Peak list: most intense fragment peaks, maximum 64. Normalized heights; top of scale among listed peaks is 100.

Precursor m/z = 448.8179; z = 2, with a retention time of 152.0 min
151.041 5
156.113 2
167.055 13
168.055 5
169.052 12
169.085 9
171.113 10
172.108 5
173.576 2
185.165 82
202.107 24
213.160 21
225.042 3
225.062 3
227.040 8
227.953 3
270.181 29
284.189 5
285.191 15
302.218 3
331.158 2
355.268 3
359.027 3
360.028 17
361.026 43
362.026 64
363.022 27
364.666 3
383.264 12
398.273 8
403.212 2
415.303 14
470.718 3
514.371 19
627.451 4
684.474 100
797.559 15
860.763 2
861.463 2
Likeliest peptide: VLGLVLLR(me) (prob. 90%)
Elemental formula: C43H81N11O9; Monoisotopic mass: 895.6219 Da; Intensity explained: 57%; Observed mass: 895.621 Da
Ions assigned:
| m/z | ion |
|---|---|
| 171.113 | internal LG |
| 172.108 | y1-17 |
| 185.165 | a2 |
| 213.160 | b2 |
| 270.181 | b3 |
| 285.191 | y2-17 |
| 302.218 | y2 |
| 355.268 | a4 |
| 383.264 | b4 |
| 398.273 | y3-17 |
| 415.303 | y3 |
| 514.371 | y4 |
| 627.451 | y5 |
| 684.474 | y6 |
| 797.559 | y7 |

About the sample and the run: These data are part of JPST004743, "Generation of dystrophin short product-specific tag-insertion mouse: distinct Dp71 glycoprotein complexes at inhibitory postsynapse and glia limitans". This sample is of Mus musculus origin. Protease used: trypsin. MS/MS on Q Exactive, fragmentation by HCD.